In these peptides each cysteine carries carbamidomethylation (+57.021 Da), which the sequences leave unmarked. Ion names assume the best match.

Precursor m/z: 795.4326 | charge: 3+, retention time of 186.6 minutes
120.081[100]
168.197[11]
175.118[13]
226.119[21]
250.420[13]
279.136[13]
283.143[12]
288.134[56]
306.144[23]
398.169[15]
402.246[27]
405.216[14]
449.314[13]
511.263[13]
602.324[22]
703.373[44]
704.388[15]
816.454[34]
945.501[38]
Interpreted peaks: y1 +R = 175.12 | y4 +GIG = 402.25 | y6 +AE = 602.32 | y7 +T = 703.37 | y8 +I = 816.45 | y9 +E = 945.50 | b3 +GTF = 306.14 | b4 +V = 405.22 | b3-H2O = 288.13 | int. PQ = 226.12 | int. DPQG = 398.17 | imm. F = 120.08
Best candidate: GTFVVDPQGIIQAIEITAEGIGR [90%]
Mods: none
Calculated mass: 2383.2747 Da
Matched intensity: 82%
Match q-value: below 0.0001
From protein: Alkyl hydroperoxide reductase C (ahpC, B4ETU3)
Location: 121-143
Taxon: Proteus mirabilis
Order not shown by the fragments: G1-F3, V5-I14, A18-E19, G20-G22

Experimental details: Species in the dataset: Candida albicans and Proteus mirabilis HI4320. The sample: strain: HI4320; medium: KBM cell culture medium; treatment: none (unconditioned medium); time: 5 h. Digestion was done with trypsin. Data were collected on Q Exactive HF.